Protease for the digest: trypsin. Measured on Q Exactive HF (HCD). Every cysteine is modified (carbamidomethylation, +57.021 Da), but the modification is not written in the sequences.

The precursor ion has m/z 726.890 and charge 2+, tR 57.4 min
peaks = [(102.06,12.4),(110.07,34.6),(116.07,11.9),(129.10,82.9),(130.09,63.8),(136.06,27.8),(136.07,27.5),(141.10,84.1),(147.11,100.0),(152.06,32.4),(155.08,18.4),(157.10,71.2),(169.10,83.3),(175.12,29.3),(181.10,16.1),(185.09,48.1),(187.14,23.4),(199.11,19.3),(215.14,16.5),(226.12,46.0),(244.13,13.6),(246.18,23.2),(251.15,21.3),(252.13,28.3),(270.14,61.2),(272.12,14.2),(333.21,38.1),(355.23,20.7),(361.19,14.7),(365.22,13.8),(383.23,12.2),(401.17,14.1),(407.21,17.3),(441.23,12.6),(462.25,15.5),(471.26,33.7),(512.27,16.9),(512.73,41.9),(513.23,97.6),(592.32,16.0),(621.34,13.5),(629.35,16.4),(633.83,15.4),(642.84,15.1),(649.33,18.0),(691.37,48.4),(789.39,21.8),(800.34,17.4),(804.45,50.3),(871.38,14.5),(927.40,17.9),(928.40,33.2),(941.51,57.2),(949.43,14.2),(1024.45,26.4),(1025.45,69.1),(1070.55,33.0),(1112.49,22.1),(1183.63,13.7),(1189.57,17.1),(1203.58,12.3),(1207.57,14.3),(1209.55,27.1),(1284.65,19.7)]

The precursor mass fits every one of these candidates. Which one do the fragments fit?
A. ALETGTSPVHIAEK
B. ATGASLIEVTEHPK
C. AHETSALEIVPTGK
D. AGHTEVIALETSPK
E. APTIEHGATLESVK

E. The number of matched b and y ions is 2 for A, 2 for B, 2 for C, 2 for D and 17 for E.

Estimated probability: 0.99
Fragment ions:
y1 147.11
y2 246.18
y3 333.21
y4 462.25
y8 804.45
y9 941.51
y9(2+) 471.26
y10 1070.55
y11 1183.63
y11(2+) 592.32
y12(2+) 642.84
y13(2+) 691.37
b2 169.10
b3 270.14
b4 383.23
b5 512.27
b6 649.33
y1-H2O 129.10
y1-NH3 130.09
y12-H2O(2+) 633.83
b3-H2O 252.13
b4-H2O 365.22
b12-H2O 1189.57
a2 141.10
a4 355.23
a6 621.34
int PT-H2O 181.10
int TI-CO 187.14
int PT 199.11
int TI 215.14
int PTIE 441.23
E immonium 102.06
H immonium 110.07